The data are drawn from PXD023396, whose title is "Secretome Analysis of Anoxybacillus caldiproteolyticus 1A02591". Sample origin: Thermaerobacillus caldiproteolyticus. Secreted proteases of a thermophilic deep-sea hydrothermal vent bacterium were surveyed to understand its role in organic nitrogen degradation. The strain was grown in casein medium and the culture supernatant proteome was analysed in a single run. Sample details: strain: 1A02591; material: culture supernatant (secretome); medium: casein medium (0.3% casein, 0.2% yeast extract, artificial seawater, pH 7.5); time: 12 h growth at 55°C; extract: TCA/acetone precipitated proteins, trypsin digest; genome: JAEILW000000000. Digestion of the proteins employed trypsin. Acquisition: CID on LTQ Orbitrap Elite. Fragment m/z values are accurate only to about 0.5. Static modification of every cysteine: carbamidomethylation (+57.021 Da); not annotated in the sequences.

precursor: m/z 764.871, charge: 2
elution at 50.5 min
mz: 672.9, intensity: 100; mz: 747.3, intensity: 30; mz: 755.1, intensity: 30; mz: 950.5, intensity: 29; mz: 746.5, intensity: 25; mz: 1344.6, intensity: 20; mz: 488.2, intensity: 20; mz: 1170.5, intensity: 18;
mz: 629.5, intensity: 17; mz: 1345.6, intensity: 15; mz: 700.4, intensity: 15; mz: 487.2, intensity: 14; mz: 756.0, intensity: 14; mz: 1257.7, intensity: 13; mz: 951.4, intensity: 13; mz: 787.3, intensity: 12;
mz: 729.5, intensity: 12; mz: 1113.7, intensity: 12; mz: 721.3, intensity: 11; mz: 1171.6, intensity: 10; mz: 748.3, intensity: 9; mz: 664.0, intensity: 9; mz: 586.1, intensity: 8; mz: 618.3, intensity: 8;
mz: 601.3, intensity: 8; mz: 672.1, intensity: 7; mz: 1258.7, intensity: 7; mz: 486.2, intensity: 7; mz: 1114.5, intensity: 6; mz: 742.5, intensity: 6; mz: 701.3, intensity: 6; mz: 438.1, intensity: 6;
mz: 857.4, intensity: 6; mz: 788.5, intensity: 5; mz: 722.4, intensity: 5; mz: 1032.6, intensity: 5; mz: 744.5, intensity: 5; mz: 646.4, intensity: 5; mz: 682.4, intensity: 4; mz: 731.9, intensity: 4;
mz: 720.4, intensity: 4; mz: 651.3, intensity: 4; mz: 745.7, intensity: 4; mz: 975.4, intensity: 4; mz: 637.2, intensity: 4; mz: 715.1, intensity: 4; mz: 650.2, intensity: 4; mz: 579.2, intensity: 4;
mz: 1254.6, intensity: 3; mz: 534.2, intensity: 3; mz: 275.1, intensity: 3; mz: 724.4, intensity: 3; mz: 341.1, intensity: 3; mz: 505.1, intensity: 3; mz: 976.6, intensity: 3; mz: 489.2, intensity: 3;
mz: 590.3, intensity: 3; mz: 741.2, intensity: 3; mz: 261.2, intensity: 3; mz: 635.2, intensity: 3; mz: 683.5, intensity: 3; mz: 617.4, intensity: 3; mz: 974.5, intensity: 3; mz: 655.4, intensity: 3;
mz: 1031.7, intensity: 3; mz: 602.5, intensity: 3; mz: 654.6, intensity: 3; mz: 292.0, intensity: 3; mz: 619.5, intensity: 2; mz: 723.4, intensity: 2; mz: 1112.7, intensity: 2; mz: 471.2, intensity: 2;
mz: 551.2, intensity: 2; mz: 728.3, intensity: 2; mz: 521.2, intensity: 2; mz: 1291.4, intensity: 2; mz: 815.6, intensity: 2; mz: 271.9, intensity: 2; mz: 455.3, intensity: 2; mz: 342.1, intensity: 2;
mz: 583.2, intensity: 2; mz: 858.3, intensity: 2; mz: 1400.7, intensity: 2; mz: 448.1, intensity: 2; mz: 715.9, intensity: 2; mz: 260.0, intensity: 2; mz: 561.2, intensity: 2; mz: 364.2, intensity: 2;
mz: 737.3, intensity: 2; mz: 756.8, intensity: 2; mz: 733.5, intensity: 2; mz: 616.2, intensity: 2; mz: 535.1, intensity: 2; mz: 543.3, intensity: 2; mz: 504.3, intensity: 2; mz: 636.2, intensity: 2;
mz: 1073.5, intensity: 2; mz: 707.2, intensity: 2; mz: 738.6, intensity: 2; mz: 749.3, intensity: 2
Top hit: ALSSGYYDAYYKK (99%)
PTMs: none
Formula: C72H101N15O22
Bonds covered: 9 of 12
Protein: Glutamyl-tRNA(Gln) amidotransferase subunit A (gatA, A0A7V9ZA08)
Protein's organism: Thermaerobacillus caldiproteolyticus
Neutral mass: 1527.727 Da
Termini: one end was not made by the enzyme
What each peak is: 341.1 is b4-H2O, 551.2 is a6, 561.2 is b6-H2O, 579.2 is b6, 586.1 is y9^2, 601.3 is y4, 602.5 is y4+i, 629.5 is y10^2, 655.4 is y5-NH3, 664.0 is y11-H2O^2, 672.9 is y11^2, 724.4 is b7-H2O, 729.5 is y12^2, 787.3 is y6, 788.5 is y6+i, 857.4 is b8, 858.3 is b8+i, 950.5 is y7, 951.4 is y7+i, 1073.5 is b10-H2O, 1170.5 is y9, 1171.6 is y9+i, 1254.6 is b11, 1257.7 is y10, 1258.7 is y10+i, 1344.6 is y11, 1345.6 is y11+i